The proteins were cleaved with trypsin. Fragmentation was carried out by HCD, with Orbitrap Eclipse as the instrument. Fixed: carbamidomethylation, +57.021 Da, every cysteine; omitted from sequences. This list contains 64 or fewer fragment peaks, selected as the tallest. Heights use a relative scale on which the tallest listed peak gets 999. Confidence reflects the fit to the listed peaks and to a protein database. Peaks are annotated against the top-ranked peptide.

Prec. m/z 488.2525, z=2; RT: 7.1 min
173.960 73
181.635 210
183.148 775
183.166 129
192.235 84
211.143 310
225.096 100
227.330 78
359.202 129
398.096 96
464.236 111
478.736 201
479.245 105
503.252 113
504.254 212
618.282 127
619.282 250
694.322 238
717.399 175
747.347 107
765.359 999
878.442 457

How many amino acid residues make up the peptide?
9 residues in total.

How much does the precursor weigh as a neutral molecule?
First m/z − 1.00728, then × 2: 974.490 Da.

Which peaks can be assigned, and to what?
183.148 = a2; 211.143 = b2; 464.236 = y4; 479.245 = prec-H2O^2; 694.322 = y6; 747.347 = y7-H2O; 765.359 = y7; 878.442 = y8

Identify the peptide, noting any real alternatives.
PLATESTEK, 99%

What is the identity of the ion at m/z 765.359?
Peak m/z 765.359 -> y7: the last 7 residues (ATESTEK), charge 1+.